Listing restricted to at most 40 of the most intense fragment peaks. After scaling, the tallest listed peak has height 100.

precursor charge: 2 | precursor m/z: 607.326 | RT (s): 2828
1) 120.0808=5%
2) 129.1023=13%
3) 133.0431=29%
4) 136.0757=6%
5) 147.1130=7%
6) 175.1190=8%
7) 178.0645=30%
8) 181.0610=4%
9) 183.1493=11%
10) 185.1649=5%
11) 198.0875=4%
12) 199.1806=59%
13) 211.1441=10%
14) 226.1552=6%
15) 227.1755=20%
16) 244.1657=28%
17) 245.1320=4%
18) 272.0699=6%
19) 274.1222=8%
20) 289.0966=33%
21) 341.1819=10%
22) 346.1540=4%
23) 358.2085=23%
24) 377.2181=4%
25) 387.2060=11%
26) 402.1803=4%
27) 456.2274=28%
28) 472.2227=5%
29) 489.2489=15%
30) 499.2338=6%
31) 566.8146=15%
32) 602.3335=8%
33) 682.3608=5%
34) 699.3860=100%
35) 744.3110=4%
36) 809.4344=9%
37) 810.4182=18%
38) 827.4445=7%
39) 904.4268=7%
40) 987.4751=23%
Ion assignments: 147.1130 -> y1 +K | 244.1657 -> y2 +P | 358.2085 -> y3 +N | 489.2489 -> y4 +M | 602.3335 -> y5 +L | 699.3860 -> y6 +P | 827.4445 -> y7 +Q | 987.4751 -> y8 +C(+57.02) | 227.1755 -> b2 +LL | 387.2060 -> b3 +C(+57.02) | 129.1023 -> y1-H2O | 226.1552 -> y2-H2O | 341.1819 -> y3-NH3 | 472.2227 -> y4-NH3 | 682.3608 -> y6-NH3 | 810.4182 -> y7-NH3 | 199.1806 -> a2 | 183.1493 -> internal PL-CO | 211.1441 -> internal PL | 245.1320 -> internal LM | 274.1222 -> internal LC(+57.02) | 289.0966 -> internal C(+57.02)Q | 402.1803 -> internal LC(+57.02)Q | 456.2274 -> internal PLMN | 499.2338 -> internal LC(+57.02)QP | 133.0431 -> C(cam) immonium
Best hit: LLC(+57.02)QPLMNPK (99%)
Modifications: carbamidomethylation on C3
Chemical formula: C53H92N14O14S2
Bonds covered: 8 of 9
Source protein: Acrosomal protein KIAA1210 (KIAA1210, Q9ULL0)
Residues: 985-994
Observed mass: 1212.637 Da
Order taken from the database: none

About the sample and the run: The sample was obtained from Homo sapiens. Conditions of this sample: clinical group: histologically normal; time: adult; material: testis; extract: basic reversed-phase peptide fractionation; method: basic reversed-phase fractionation, LTQ Orbitrap Elite; fraction: 19. Proteins were digested with trypsin. Fragmented by HCD.